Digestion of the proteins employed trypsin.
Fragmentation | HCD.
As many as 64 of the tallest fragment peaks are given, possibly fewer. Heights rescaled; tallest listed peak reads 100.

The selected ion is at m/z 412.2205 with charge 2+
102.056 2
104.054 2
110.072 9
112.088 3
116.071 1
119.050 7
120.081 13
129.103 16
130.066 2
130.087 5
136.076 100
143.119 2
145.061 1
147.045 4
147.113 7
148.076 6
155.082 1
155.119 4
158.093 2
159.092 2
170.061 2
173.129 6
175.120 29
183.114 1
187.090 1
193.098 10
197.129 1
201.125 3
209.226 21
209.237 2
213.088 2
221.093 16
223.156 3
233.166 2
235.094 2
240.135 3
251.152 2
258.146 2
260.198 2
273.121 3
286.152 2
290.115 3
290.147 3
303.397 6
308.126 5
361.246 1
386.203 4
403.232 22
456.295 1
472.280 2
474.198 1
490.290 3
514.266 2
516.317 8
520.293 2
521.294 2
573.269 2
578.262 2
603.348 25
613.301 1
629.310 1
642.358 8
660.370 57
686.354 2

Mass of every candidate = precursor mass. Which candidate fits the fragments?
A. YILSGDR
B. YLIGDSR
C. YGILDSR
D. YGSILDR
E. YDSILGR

Answer: D
In terms of matched b and y ions, the counts are 3 for A, 2 for B, 4 for C, 8 for D and 2 for E.

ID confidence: 0.99
Peak assignments:
R-NH3 immonium	112.088
Y immonium	136.076
GS internal	145.061
y(1)-NH3	158.093
SI-CO internal	173.129
y(1)	175.120
SI-H2O internal	183.114
a(2)	193.098
SI internal	201.125
b(2)	221.093
GSI-H2O internal	240.135
GSI internal	258.146
y(2)-NH3	273.121
b(3)-H2O	290.115
y(2)	290.147
b(3)	308.126
y(3)-NH3	386.203
y(3)	403.232
y(4)	516.317
y(5)	603.348
y(6)-H2O	642.358
y(6)	660.370